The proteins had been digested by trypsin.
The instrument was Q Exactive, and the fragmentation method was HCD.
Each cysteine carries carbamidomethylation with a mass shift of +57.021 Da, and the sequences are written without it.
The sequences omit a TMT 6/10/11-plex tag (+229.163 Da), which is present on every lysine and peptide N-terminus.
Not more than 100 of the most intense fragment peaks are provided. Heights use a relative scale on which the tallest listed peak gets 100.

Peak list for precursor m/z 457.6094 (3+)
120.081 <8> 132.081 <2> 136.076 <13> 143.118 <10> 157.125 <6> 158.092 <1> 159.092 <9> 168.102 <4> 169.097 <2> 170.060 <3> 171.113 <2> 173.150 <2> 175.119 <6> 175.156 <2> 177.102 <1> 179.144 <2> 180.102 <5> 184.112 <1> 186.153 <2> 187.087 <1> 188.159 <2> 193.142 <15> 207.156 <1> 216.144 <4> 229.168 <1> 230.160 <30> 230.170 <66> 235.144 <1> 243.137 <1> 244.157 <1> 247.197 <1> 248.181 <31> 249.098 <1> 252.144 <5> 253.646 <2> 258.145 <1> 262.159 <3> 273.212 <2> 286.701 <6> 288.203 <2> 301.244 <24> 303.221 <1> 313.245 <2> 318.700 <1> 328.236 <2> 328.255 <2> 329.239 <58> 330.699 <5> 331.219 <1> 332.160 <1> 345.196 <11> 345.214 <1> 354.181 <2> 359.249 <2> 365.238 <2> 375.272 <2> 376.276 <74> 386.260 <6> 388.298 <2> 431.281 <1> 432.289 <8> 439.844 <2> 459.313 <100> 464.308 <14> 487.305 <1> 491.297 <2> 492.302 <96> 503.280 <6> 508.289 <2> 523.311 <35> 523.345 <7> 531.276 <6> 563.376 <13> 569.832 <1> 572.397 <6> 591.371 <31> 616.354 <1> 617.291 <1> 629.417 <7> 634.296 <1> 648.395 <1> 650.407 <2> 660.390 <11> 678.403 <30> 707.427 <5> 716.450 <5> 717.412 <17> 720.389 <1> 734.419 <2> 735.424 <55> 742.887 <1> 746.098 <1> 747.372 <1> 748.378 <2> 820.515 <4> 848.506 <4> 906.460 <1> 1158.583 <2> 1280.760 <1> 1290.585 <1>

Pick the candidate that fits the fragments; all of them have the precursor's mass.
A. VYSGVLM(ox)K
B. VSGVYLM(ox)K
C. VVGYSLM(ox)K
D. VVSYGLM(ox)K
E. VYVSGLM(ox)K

E, which is VYVSGLM(ox)K.

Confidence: 0.99
Matched peaks: immonium Y (136.076), internal GL-CO (143.118), internal GL (171.113), y2-CH4SO^2 (230.160), cleaved tag (230.170), y2-NH3^2 (253.646), internal SGL (258.145), y2^2 (262.159), y3-CH4SO^2 (286.701), a1 (301.244), y3^2 (318.700), b1 (329.239), y1-NH3 (359.249), y1 (376.276), y2-CH4SO (459.313), a2 (464.308), b2 (492.302), y2 (523.311), a3 (563.376), y3-CH4SO (572.397), b3 (591.371), y4-CH4SO (629.417), a4 (650.407), b4-H2O (660.390), b4 (678.403), a5 (707.427), y5-CH4SO (716.450), b5-H2O (717.412), b5 (735.424), a6 (820.515), b6 (848.506)